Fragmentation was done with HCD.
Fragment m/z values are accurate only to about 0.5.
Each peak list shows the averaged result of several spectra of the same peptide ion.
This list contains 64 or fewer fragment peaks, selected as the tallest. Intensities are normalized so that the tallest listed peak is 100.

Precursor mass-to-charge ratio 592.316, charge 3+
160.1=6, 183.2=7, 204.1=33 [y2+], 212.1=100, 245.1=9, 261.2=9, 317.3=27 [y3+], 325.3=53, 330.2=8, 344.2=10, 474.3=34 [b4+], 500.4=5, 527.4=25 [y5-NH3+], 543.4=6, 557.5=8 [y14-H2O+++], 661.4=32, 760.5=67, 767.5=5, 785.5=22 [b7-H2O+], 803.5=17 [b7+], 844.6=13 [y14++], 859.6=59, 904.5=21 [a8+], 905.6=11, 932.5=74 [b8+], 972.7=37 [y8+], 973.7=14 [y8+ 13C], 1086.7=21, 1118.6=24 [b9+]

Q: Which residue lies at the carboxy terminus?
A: Lysine, i.e. K.

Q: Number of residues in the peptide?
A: 15 residues in total.

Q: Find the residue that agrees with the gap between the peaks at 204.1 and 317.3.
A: The two peaks differ by 113.2; this matches leucine or isoleucine (L/I), residue mass 113.1.

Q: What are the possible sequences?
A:
- SRTELESEWLQVLGK (prob. 0.99)

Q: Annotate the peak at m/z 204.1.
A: The signal at m/z 204.1 corresponds to y2+, namely the last 2 residues (GK), charge 1+.